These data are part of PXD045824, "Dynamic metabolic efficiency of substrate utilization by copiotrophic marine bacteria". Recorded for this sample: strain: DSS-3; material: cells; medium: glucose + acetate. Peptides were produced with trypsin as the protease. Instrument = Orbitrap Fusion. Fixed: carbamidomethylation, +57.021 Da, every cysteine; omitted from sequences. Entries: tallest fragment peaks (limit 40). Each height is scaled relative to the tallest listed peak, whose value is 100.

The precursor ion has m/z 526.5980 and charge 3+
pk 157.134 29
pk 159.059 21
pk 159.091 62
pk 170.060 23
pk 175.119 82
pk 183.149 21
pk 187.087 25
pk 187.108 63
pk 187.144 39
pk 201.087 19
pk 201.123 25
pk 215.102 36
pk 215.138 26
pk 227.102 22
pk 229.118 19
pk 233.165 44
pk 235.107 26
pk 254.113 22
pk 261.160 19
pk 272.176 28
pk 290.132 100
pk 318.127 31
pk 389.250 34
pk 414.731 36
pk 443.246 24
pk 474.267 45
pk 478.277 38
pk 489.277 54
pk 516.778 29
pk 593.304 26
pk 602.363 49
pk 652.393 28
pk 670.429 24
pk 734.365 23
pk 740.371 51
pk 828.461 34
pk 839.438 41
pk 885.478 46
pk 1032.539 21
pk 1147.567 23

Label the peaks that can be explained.
y4 at 489.277 | y5 at 602.363 | y7 at 828.461 | y7++ at 414.731 | y8 at 885.478 | y8++ at 443.246 | y9 at 1032.539 | y9++ at 516.778 | y10 at 1147.567 | b2 at 318.127 | a2 at 290.132 | Imm-W at 159.091

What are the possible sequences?
MWIDFGPEIGERK
Posterior probability: 99%

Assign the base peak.
The peak at m/z 290.132 comes from a2, that is, the first 2 residues (MW), charge 1+, minus CO.

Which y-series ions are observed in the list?
y4, y5, y7, y8, y9 and y10.